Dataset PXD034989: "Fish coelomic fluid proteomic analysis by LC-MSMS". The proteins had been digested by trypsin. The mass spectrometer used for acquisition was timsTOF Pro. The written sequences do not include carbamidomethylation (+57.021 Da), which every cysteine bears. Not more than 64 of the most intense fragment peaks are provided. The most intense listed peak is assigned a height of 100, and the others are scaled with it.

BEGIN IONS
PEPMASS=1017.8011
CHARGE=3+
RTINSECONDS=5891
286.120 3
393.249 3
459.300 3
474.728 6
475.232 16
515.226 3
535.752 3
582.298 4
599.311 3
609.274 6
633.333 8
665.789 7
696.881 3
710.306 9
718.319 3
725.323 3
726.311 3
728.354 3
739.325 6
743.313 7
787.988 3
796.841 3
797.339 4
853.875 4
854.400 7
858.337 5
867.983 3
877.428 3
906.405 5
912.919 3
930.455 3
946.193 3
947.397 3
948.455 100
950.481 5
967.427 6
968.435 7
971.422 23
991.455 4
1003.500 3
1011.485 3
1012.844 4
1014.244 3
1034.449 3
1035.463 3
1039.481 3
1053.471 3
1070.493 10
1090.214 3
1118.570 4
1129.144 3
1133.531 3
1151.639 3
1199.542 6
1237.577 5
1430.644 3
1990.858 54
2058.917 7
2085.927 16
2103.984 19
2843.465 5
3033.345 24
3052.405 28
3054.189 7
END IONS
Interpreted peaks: 633.333 -> y_5, 948.455 -> y_8 +PSM, 474.728 -> y_8²⁺, 1118.570 -> y_10 +GI, 991.455 -> y_17²⁺, 743.313 -> b_7, 858.337 -> b_8 +D, 971.422 -> b_9 +I, 1070.493 -> b_10 +V, 1199.542 -> b_11 +E, 1990.858 -> b_18, 2103.984 -> b_19 +I, 930.455 -> y_8-H2O, 725.323 -> b_7-H2O, 1053.471 -> b_10-NH3, 2085.927 -> b_19-H2O
Candidate: DPDQSTVDIVEMFDINNGIPSMQNPFK (high)
Error: -6.1 ppm; Explained intensity: 52%; Bonds covered: 9 of 26; Protein: Complement component 5 (c5, A0A8C9XJE4); Residues: 172-198; Stretches of unproven order: D1-V7, M12-N17, P20-M22, Q23-K27